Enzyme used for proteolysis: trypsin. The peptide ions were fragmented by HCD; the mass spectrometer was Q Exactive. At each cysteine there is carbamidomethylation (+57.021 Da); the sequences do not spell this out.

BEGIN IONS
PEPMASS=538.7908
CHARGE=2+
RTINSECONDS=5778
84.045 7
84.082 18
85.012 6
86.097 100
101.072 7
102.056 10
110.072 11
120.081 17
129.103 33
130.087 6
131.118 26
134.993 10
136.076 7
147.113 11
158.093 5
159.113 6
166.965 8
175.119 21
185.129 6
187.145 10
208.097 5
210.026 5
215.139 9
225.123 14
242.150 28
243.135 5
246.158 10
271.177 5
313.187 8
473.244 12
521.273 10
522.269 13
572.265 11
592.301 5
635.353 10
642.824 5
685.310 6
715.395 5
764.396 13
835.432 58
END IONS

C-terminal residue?
The residue is arginine (R).

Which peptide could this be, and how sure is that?
  LQAEIFQ[Deamidated]AR - 98%

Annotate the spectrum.
y1 = 175.119, y2 = 246.158, y4 = 522.269, y5 = 635.353, y6 = 764.396, y7 = 835.432, b2 = 242.150, b3 = 313.187, y1-NH3 = 158.093, y8-H2O(2+) = 473.244, b2-NH3 = 225.123, int. EI-CO = 215.139, int. EI = 243.135, imm E-H2O = 84.045, imm L/I = 86.097, imm Q = 101.072, imm E = 102.056, imm F = 120.081

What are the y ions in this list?
y1, y2, y4, y5, y6 and y7.

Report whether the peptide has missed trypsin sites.
There are none.

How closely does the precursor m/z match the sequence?
Against the calculated m/z of 538.7904, the error is +0.8 ppm.